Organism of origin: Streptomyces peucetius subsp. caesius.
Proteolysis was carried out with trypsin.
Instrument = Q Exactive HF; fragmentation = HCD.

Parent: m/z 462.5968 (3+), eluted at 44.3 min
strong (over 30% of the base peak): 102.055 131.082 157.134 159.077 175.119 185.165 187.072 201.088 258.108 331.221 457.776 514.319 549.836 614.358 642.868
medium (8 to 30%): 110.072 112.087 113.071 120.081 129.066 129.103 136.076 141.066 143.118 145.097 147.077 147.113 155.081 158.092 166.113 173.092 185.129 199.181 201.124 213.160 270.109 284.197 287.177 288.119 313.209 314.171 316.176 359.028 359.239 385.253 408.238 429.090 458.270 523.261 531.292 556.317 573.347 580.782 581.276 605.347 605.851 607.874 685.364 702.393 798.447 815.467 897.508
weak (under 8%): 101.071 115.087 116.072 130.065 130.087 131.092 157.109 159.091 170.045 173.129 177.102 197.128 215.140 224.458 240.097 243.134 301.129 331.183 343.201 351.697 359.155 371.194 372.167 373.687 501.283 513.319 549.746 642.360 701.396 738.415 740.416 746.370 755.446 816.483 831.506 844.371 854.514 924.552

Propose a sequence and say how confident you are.
1. TGEALVIELERR [99%]

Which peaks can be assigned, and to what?
102.055: immonium E, 112.087: immonium R-NH3, 131.082: a2, 141.066: b2-H2O, 157.109: y1-H2O, 157.134: AL-CO internal, 158.092: y1-NH3, 159.077: b2, 166.113: y2++, 173.092: EA-CO internal, 175.119: y1, 185.129: AL internal, 185.165: LV-CO internal, 187.072: GE internal, 201.088: EA internal, 213.160: LV internal, 215.140: IE-CO internal, 240.097: GEA-H2O internal, 243.134: IE internal, 258.108: GEA internal, 270.109: b3-H2O, 284.197: ALV internal, 287.177: y4++, 288.119: b3, 313.209: y2-H2O, 314.171: EAL internal, 331.221: y2, 351.697: y5++, 359.155: b4, 371.194: GEAL internal, 408.238: y6++, 457.776: y7++, 514.319: y8++, 549.836: y9++, 556.317: y4-NH3, 573.347: y4, 605.347: y10-H2O++, 605.851: y10-NH3++, 614.358: y10++, 642.868: y11++, 685.364: y5-NH3, 702.393: y5, 798.447: y6-NH3, 815.467: y6, 897.508: y7-NH3

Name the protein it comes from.
Small ribosomal subunit protein uS4 (rpsD, A0ABY6I291), residues 82 to 93.

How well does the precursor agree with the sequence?
By calculation the m/z is 462.5964, which means an error of +0.8 ppm.